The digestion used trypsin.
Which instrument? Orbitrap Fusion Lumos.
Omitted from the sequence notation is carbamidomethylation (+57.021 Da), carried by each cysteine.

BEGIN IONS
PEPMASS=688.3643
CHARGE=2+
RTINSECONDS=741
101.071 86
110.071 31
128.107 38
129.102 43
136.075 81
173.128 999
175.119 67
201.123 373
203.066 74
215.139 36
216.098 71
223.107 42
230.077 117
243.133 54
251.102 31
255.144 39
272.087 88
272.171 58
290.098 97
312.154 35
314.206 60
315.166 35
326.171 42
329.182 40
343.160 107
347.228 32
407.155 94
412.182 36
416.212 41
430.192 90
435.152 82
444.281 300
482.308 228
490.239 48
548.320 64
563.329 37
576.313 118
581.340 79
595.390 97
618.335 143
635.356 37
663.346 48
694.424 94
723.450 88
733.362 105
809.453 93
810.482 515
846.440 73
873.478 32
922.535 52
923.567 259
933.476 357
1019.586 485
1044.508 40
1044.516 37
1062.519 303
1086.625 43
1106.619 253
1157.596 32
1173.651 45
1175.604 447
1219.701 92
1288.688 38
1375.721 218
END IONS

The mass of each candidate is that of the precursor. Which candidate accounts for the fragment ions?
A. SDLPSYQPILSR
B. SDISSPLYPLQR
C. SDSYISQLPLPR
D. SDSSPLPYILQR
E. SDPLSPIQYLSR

C
Matched b and y ion counts: 4 for A, 4 for B, 12 for C, 6 for D and 4 for E.

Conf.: very high, 99%
Ions assigned:
immonium Q	101.071
immonium Y	136.075
y1	175.119
b2	203.066
y2-NH3	255.144
b3-H2O	272.087
y2	272.171
b3	290.098
int(ISQ)	329.182
b4-H2O	435.152
y4	482.308
y5	595.390
y6	723.450
y7	810.482
y8	923.567
y9	1086.625
y10	1173.651
y11	1288.688
precursor	1375.721